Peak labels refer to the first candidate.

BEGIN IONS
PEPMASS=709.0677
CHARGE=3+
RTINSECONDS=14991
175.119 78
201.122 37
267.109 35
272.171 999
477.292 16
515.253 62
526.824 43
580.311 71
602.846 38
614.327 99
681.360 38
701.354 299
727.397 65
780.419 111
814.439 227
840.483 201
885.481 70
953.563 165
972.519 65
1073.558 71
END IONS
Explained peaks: 175.119 = y1, 201.122 = internal SL, 272.171 = y2, 515.253 = y4, 614.327 = y5, 701.354 = y6, 727.397 = b7, 814.439 = y7, 840.483 = b8, 885.481 = y8, 953.563 = b9, 972.519 = y9, 1073.558 = y10
ID: LGSLQEVLIVTSALSVQDPR (99%)
Formula: C93H161N25O31
Monoisotopic mass: 2124.1790 Da
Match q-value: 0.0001
From protein: RNA helicase (hrpA, Q88EC0)
Location: 512-531
Neutral mass: 2124.181 Da
Residues whose order the peaks leave open: L1-V7, Q17-D18

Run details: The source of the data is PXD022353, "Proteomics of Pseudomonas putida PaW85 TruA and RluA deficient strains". organism=Pseudomonas putida KT2440. Sample conditions: strain: PaW85 (KT2440 isogenic); material: whole cells; genotype: truA deletion; medium: M9 glucose + casamino acids; time: mid-log phase. Digestion was done with trypsin. Spectra from LTQ Orbitrap XL.